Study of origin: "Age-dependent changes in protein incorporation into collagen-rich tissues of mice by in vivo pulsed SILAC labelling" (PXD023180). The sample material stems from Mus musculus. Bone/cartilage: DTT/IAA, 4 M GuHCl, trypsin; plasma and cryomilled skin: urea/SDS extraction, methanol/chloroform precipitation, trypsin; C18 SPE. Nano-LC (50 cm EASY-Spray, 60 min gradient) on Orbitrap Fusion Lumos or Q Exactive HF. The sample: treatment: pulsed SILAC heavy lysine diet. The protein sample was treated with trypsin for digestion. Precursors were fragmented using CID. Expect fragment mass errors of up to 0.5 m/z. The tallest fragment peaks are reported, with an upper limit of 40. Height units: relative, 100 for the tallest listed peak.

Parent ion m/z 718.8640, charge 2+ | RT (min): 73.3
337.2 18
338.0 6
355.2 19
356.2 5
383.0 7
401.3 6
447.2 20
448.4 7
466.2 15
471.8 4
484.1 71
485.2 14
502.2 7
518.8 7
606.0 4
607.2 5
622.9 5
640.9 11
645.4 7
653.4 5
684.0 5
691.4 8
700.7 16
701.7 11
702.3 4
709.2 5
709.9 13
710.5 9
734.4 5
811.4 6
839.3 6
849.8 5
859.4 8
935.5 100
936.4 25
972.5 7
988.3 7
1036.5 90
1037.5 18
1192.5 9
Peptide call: EDGVTPFMIFFK[Label:13C(6)]
Estimated probability: 0.85
Modifications: a heavy SILAC label on K12; Formula: C63[13C]6H99N13O18S; Theoretical neutral mass: 1435.7153 Da; Precursor mass error: -1.3 ppm; Matched intensity: 70%; Bond coverage: 5 of 11; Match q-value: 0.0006; Taxon: Mus musculus; Precursor neutral mass: 1435.713 Da; Order not shown by the fragments: E1-D2, G3-V4, P6-F7, M8-I9, F10-K12
Peaks accounted for: 447.2 y3 | 691.4 y5 | 935.5 y7 | 1036.5 y8 | 518.8 y8++ | 1192.5 y10 | 401.3 b4 | 502.2 b5 | 645.4 y11-H2O++ | 383.0 b4-H2O | 484.1 b5-H2O | 859.4 b8-H2O | 972.5 b9-H2O | 709.9 p-H2O++ | 485.2 b5-H2O 13C | 936.4 y7 13C | 1037.5 y8 13C